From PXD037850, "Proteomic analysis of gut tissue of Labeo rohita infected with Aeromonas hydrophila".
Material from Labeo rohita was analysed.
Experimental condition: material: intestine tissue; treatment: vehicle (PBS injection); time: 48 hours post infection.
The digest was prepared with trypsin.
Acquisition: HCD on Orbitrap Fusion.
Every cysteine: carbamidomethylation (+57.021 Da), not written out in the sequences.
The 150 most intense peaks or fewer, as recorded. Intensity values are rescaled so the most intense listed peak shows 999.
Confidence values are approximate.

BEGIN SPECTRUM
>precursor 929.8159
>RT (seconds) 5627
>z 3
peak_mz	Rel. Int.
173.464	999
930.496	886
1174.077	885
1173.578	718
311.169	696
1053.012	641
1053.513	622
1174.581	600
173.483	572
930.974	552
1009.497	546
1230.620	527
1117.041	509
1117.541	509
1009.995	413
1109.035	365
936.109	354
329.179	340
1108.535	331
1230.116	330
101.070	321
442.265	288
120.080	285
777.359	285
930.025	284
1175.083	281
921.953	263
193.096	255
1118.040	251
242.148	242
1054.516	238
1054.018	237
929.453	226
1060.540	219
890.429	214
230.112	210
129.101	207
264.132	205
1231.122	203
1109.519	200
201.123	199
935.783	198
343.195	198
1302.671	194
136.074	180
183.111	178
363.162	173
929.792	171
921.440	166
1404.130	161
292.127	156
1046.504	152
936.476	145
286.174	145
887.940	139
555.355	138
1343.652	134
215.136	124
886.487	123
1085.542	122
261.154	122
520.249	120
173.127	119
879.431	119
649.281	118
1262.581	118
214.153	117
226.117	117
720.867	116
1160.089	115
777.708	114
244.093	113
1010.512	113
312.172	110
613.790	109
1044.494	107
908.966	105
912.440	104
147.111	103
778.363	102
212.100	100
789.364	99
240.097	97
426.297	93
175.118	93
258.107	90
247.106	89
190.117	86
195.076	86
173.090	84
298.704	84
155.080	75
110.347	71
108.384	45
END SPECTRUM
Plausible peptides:
1) VTQILQSPAFRDELEGLIQEQMNK (firm)
PTMs: none; Intensity explained: 60%; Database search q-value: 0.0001; Protein match: Gamma-adducin isoform X1 (ROHU_012345, A0A498LDW5); Order not fixed by the main ion series: V1-T2, P8-E13, L14-E15, G16-L17, Q21-M22
What each peak is:
mz,ion
147.111,y1
261.154,y2
520.249,y4
649.281,y5
777.359,y6
890.429,y7
1060.540,y9
1302.671,y11
1009.497,y17 2+
1053.012,y18 2+
1117.041,y19 2+
1173.578,y20 2+
1230.116,y21 2+
201.123,b2
329.179,b3
442.265,b4
555.355,b5
129.101,y1-H2O
1044.494,y18-NH3 2+
1108.535,y19-NH3 2+
183.111,b2-H2O
311.169,b3-H2O
173.127,a2
212.100,int. TQ-H2O
214.153,int. QI-CO
230.112,int. TQ
240.097,int. QE-H2O
242.148,int. QI
258.107,int. QE
343.195,int. TQI
101.070,imm. Q
120.080,imm. F
312.172,b3-H2O 13C
778.363,y6 13C
1009.995,y17 2+ 13C
1053.513,y18 2+ 13C
1054.018,y18 2+ 13C2
1054.516,y18 2+ 13C3
1109.035,y19-NH3 2+ 13C
1117.541,y19 2+ 13C
1118.040,y19 2+ 13C2
1174.077,y20 2+ 13C
1174.581,y20 2+ 13C2
1175.083,y20 2+ 13C3
1230.620,y21 2+ 13C
1231.122,y21 2+ 13C2